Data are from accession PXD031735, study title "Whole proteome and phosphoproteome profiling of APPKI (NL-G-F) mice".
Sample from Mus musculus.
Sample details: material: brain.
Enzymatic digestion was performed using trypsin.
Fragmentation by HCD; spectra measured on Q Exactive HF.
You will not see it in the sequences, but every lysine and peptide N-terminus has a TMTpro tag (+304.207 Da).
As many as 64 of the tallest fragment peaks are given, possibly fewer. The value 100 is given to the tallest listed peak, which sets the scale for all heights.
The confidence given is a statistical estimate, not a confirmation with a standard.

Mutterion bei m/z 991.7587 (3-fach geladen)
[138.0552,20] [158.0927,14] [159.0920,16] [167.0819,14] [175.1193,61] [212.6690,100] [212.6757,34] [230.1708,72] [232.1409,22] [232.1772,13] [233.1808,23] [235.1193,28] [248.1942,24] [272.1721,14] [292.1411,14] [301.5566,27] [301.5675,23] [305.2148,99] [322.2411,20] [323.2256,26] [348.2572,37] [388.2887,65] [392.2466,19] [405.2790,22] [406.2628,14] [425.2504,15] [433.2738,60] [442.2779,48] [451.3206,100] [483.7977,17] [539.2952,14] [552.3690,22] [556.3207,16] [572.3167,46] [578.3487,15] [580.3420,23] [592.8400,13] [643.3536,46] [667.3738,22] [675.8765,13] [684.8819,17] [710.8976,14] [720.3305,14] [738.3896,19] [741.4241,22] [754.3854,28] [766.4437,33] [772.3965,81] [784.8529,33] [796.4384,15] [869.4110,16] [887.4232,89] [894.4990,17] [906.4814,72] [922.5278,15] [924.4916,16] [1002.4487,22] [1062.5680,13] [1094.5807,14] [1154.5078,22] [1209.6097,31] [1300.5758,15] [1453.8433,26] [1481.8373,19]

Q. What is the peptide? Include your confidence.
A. QFSVQAEDERES(+79.97)T(+79.97)DDESNPLGR - firm

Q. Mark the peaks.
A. y1 at 175.1193, y2 at 232.1409, y4 at 442.2779, y5 at 556.3207, y6 at 643.3536, y7 at 772.3965, y8 at 887.4232, y9 at 1002.4487, b1 at 433.2738, b2 at 580.3420, b3 at 667.3738, b4 at 766.4437, b5 at 894.4990, b7 at 1094.5807, b8 at 1209.6097, y1-NH3 at 158.0927, y4-NH3 at 425.2504, y5-NH3 at 539.2952, y7-H2O at 754.3854, y8-H2O at 869.4110, a1 at 405.2790, tag ion at 305.2148